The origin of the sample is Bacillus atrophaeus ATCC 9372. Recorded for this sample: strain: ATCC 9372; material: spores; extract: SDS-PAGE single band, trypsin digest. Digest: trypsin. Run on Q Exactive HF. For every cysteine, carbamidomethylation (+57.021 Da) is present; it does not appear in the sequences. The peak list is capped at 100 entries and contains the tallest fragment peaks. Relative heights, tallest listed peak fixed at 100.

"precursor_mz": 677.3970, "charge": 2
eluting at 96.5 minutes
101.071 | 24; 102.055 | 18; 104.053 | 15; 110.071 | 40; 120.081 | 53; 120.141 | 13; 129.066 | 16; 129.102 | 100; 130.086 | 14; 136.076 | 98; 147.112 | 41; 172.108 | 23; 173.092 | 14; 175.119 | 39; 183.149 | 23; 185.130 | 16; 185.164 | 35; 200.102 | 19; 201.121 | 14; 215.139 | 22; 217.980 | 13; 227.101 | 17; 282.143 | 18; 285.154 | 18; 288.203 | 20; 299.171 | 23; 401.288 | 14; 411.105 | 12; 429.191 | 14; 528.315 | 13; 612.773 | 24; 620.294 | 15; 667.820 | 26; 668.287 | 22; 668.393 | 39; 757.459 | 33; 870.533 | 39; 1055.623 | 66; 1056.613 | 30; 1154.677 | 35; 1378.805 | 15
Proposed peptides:
1. QAVGQLNELLIR [secure]
Formula: C59H104N18O18
Calculated mass: 1352.7776 Da
Cleavages seen: 7 of 11
Protein match: Tyrosine-protein phosphatase (BATR1942_16045, A0ABN3ZGS6)
Protein positions: 57-68
Measured neutral mass: 1352.779 Da
Order not fixed by the main ion series: Q1-A2, G4-Q5, N7-L9
Peak assignments: 175.12 y1; 288.20 y2; 401.29 y3; 757.46 y6; 870.53 y7; 1055.62 y9; 528.32 y9^2; 1154.68 y10; 200.10 b2; 299.17 b3; 282.14 b3-NH3; 101.07 a1; 172.11 a2; 668.39 precursor-H2O^2; 285.15 internal VGQ; 102.06 immonium E